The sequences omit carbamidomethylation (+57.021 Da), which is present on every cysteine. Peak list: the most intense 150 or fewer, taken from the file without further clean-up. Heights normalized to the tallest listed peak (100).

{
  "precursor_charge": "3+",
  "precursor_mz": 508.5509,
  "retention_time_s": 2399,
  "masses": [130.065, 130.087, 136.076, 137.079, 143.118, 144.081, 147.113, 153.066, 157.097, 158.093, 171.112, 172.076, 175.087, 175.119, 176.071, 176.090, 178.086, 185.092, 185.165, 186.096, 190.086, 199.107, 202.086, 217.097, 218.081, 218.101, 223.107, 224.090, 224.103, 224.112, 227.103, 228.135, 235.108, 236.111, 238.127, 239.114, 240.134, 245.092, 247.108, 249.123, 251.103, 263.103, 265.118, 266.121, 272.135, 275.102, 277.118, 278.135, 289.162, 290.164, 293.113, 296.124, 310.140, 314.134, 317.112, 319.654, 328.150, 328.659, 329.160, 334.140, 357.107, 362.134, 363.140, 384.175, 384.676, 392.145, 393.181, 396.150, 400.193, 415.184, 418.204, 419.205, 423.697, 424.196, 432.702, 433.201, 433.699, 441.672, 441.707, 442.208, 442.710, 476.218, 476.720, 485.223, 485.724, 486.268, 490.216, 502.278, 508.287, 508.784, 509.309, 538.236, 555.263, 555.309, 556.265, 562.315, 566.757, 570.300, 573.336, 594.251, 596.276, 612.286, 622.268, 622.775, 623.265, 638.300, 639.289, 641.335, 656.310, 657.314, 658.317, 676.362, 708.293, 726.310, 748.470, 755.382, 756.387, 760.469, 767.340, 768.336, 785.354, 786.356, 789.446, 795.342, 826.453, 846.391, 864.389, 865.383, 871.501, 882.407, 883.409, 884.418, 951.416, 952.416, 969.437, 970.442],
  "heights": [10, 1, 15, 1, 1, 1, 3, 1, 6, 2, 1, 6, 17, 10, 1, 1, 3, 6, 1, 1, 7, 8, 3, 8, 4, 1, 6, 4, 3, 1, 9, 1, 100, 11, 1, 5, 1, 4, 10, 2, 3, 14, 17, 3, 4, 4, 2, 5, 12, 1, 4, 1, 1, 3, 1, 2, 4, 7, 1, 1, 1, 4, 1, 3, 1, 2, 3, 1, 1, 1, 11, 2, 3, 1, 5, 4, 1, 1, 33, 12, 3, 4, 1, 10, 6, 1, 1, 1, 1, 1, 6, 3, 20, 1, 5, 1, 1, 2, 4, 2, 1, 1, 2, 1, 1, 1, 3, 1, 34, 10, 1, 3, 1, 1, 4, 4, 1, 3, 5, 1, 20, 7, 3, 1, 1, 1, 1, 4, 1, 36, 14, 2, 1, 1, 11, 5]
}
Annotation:
175.12 y1 +R
289.16 y2 +N
418.20 y3 +E
555.26 y4 +H
278.14 y4++
656.31 y5 +T
328.66 y5++
785.35 y6 +E
393.18 y6++
882.41 y7 +P
441.71 y7++
969.44 y8 +S
485.22 y8++
566.76 y9++ +Y
263.10 b2 +DF
392.15 b3 +E
158.09 y1-NH3
272.14 y2-NH3
400.19 y3-H2O
538.24 y4-NH3
638.30 y5-H2O
639.29 y5-NH3
319.65 y5-H2O++
767.34 y6-H2O
384.18 y6-H2O++
864.39 y7-H2O
865.38 y7-NH3
432.70 y7-H2O++
952.42 y8-NH3
476.22 y8-H2O++
622.27 y10-H2O++
245.09 b2-H2O
235.11 a2
157.10 int SP-CO
185.09 int SP
199.11 int PE-CO
223.11 int YS-CO
227.10 int PE
239.11 int TH
249.12 int FE-CO
251.10 int YS
265.12 int EY-CO
275.10 int EY-H2O
277.12 int FE
293.11 int EY
296.12 int SPE-H2O
310.14 int PET-H2O
314.13 int SPE
328.15 int PET
415.18 int SPET
594.25 int PETHE
708.29 int PETHEN
136.08 imm. Y
137.08 imm. Y iso1
186.10 int SP iso1
224.11 int YS-CO iso1
236.11 a2 iso1
266.12 int EY-CO iso1
290.16 y2 iso1
329.16 y5++ iso1
384.68 y6-H2O++ iso1
419.21 y3 iso1
433.20 y7-H2O++ iso1
433.70 y7-H2O++ iso2
442.21 y7++ iso1
442.71 y7++ iso2
476.72 y8-H2O++ iso1
485.72 y8++ iso1
556.27 y4 iso1
622.78 y10-H2O++ iso1
657.31 y5 iso1
658.32 y5 iso2
786.36 y6 iso1
883.41 y7 iso1
884.42 y7 iso2
970.44 y8 iso1
Peptide call: DFEYSPETHENR
How sure: very strong
Molecular formula: C65H90N18O25
Calculated mass: 1522.6325 Da
Precursor mass error: -1.0 ppm
Explained intensity: 79%
Cleavages seen: 10 of 11
From protein: V-type proton ATPase subunit C (KK1_018146, A0A151T947)
Protein's organism: Cajanus cajan
Order taken from the database: D1-F2

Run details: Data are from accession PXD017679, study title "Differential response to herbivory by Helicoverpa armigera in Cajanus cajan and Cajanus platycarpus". Sample origin: Cajanus cajan. Proteins were proteolysed with trypsin. Note that the instrument was Q Exactive HF.